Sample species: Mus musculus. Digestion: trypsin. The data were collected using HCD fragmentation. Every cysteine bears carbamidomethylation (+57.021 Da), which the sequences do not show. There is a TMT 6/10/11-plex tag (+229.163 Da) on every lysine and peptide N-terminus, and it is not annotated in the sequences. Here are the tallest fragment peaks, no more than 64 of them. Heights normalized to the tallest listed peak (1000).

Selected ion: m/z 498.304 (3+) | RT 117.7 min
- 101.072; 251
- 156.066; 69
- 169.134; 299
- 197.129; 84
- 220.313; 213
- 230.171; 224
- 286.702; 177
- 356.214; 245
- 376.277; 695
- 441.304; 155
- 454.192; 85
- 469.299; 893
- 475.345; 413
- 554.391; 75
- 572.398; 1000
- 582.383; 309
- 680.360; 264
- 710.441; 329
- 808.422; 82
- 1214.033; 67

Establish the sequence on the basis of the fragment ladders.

Precursor m/z 498.304 at 3+ works out to 1491.890 Da neutral mass.

y ladder from the C-terminus, baseline water + proton = 19.018:
y1 376.277: +357.259 = K(+229.16)
y2 475.345: +99.068 = V
y3 572.398: +97.053 = P
Remainder from the last y ion to MH+: 920.50 = a gap, not read here

With a proton (1.007) as the starting point, the b ladder from the N-terminus reads:
b(n) 454.192: +453.185 = a gap, not read here
b(n) 680.360: +226.168 = a mass that would fit L/I + L/I
b(n) 808.422: +128.062 = Q

Joining the ladders at b 808.422 and y 572.398: 113.08 = L/I

Reading, N- to C-terminus: <453.185><226.168>QLPVK (unresolved stretches are given as masses). L = Leu or Ile.

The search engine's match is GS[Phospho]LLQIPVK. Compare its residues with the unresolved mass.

[TMT6plex]-GS[Phospho] weighs 453.183, for the gap of 453.185.
LL weighs 226.168, for the gap of 226.168.
Its calculated mass is 1491.883 Da, and the precursor gives 1491.890.

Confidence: 99%
Peak annotations: 376.277: y1 | 475.345: y2 | 572.398: y3 | 286.702: y3++ | 454.192: b2 | 680.360: b4 | 808.422: b5 | 554.391: y3-H2O | 356.214: b2-H3PO4 | 469.299: b3-H3PO4 | 582.383: b4-H3PO4 | 710.441: b5-H3PO4 | 169.134: internal PV-CO | 197.129: internal PV | 101.072: imm. Q | 230.171: intact tag